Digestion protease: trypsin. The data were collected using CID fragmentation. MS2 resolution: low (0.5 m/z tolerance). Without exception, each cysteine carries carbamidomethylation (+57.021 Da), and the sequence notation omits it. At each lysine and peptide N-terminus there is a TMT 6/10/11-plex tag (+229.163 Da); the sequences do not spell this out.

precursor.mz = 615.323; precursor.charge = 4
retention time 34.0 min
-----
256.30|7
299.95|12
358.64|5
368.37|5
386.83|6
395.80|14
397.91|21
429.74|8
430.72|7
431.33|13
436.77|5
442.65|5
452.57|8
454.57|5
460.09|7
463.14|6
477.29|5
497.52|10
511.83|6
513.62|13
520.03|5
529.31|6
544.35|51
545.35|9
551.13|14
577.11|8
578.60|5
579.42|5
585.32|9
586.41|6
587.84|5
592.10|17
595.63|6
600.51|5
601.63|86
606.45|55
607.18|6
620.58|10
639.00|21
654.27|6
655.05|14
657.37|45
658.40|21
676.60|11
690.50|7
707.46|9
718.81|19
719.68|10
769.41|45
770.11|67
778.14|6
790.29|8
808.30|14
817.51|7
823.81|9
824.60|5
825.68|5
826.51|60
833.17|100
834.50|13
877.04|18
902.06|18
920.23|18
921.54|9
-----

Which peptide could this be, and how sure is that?
ETCSTLTERPPYHLLQQR - high, 99%

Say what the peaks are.
431.33 (y(3)); 544.35 (y(4)); 657.37 (y(5)); 397.91 (y(6)(2+)); 718.81 (y(11)(2+)); 769.41 (y(12)(2+)); 513.62 (y(12)(3+)); 551.13 (y(13)(3+)); 920.23 (y(15)(2+)); 707.46 (b(4)); 808.30 (b(5)); 921.54 (b(6)); 833.17 (b(12)(2+)); 601.63 (b(13)(3+)); 790.29 (b(5)-18); 545.35 (y(4) M+1); 658.40 (y(5) M+1)

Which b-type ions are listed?
b4, b5, b6, b12 and b13.

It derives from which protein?
Isoform 2 of Enhancer of mRNA-decapping protein 4 (Edc4, Q3UJB9-2, Mus musculus), residues 841 to 858.